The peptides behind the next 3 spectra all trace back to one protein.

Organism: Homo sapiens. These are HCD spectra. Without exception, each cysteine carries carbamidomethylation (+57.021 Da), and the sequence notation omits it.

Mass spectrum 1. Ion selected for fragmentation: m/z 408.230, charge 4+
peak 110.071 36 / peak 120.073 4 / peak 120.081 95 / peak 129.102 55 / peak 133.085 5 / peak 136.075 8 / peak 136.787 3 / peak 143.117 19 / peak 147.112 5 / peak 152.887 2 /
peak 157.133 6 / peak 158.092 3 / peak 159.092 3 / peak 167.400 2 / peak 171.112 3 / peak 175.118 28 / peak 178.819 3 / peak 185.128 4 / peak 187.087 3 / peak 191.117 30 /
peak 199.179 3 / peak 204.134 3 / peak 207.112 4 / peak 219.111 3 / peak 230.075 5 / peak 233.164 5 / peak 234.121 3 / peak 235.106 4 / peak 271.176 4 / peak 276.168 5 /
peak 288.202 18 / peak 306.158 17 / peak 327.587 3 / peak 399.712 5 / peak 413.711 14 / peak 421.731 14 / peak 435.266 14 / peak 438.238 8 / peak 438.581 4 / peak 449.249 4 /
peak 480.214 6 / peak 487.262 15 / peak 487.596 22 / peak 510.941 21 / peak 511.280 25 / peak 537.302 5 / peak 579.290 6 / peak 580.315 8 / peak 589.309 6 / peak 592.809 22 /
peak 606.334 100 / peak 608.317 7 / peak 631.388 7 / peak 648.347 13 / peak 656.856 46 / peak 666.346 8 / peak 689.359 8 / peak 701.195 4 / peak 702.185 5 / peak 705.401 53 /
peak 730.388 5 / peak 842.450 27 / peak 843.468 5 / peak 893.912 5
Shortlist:
1. VAFKDNIHVGNFLR | 0.90
Annotated peaks: 175.12 y1 +R | 288.20 y2 +L | 435.27 y3 +F | 606.33 y5 +GN | 705.40 y6 +V | 842.45 y7 +H | 421.73 y7 2+ | 592.81 y10 2+ +DNI | 656.86 y11 2+ +K | 438.24 y11 3+ | 730.39 y12 2+ +F | 487.26 y12 3+ | 510.94 y13 3+ +A | 171.11 b2 +VA | 158.09 y1-NH3 | 271.18 y2-NH3 | 589.31 y5-NH3 | 648.35 y11-NH3 2+ | 143.12 a2 | 191.12 int AF-CO | 219.11 int AF | 230.08 int DN | 276.17 int FK | 480.21 int DNIH | 110.07 imm(H) | 120.08 imm(F) | 487.60 y12 3+ 13C | 511.28 y13 3+ 13C

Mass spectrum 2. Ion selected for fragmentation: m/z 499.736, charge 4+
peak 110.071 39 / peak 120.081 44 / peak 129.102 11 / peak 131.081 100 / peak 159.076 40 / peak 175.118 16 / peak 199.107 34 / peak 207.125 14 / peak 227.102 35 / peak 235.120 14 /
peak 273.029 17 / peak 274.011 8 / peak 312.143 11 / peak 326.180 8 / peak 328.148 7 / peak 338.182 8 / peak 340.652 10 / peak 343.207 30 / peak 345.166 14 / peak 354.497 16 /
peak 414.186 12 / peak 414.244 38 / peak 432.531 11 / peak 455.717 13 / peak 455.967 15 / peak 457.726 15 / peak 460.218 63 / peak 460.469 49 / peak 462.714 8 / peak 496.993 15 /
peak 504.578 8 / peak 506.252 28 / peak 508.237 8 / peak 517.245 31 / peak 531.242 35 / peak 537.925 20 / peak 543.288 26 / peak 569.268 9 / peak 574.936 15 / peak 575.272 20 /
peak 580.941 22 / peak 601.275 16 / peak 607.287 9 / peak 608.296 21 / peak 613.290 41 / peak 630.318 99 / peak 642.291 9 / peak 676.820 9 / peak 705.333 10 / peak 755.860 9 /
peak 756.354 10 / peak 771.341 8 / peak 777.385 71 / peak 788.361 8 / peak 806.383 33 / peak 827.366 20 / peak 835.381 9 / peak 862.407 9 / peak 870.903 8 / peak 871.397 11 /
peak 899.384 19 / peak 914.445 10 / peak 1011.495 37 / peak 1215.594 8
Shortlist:
1. SAPETTGHGFPHFSEAPAR | 0.99
Annotated peaks: 175.12 y1 +R | 343.21 y3 +PA | 414.24 y4 +A | 543.29 y5 +E | 630.32 y6 +S | 777.39 y7 +F | 914.45 y8 +H | 457.73 y8 2+ | 1011.50 y9 +P | 506.25 y9 2+ | 1215.59 y11 +GF | 608.30 y11 2+ | 676.82 y12 2+ +H | 705.33 y13 2+ +G | 755.86 y14 2+ +T | 806.38 y15 2+ +T | 537.93 y15 3+ | 870.90 y16 2+ +E | 580.94 y16 3+ | 613.29 y17 3+ +P | 460.22 y17 4+ | 159.08 b2 +SA | 827.37 b16 2+ | 326.18 y3-NH3 | 601.28 b12-H2O 2+ | 131.08 a2 | 199.11 int PE-CO | 227.10 int PE | 328.15 int PET | 110.07 imm(H) | 120.08 imm(F) | 460.47 y17 4+ 13C | 871.40 y16 2+ 13C

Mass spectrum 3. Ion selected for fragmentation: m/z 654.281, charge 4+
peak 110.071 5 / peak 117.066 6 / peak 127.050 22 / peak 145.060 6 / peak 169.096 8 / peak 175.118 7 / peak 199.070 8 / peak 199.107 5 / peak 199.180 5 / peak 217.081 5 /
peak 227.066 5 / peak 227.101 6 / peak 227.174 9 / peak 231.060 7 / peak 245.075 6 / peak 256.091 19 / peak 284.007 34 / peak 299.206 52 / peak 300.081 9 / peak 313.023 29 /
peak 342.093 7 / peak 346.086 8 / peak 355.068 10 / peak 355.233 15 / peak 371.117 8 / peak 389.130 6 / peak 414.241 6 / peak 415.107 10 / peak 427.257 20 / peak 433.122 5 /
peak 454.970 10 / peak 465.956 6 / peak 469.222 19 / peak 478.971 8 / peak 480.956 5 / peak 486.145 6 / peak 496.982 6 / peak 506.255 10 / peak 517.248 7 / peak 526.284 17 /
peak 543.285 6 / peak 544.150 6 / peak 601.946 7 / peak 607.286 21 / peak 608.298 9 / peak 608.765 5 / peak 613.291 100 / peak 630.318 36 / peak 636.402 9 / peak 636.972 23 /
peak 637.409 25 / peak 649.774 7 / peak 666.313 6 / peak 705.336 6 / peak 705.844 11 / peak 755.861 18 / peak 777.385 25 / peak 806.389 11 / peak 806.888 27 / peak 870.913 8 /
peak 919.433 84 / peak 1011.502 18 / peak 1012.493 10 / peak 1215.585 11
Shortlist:
1. GSEDDDSAPETTGHGFPHFSEAPAR | 0.99
Annotated peaks: 175.12 y1 +R | 414.24 y4 +APA | 543.29 y5 +E | 630.32 y6 +S | 777.39 y7 +F | 1011.50 y9 +PH | 506.26 y9 2+ | 1215.59 y11 +GF | 608.30 y11 2+ | 705.34 y13 2+ +GH | 755.86 y14 2+ +T | 806.39 y15 2+ +T | 870.91 y16 2+ +E | 919.43 y17 2+ +P | 613.29 y17 3+ | 636.97 y18 3+ +A | 145.06 b2 +GS | 389.13 b4 +ED | 127.05 b2-H2O | 256.09 b3-H2O | 371.12 b4-H2O | 486.15 b5-H2O | 117.07 a2 | 649.77 parent-H2O 4+ | 169.10 int AP | 199.07 int SE-H2O | 199.11 int PE-CO | 217.08 int SE | 227.07 int ED-H2O | 227.10 int PE | 231.06 int DD | 245.08 int ED | 346.09 int DDD | 433.12 int DDDS | 110.07 imm(H)

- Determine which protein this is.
  DNA-directed primase/polymerase protein (PRIMPOL, Q96LW4).

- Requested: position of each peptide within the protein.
  VAFKDNIHVGNFLR (177-190), GSEDDDSAPETTGHGFPHFSEAPAR (201-225), SAPETTGHGFPHFSEAPAR (207-225).

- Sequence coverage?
  In residues: 39 of 560, or 7%.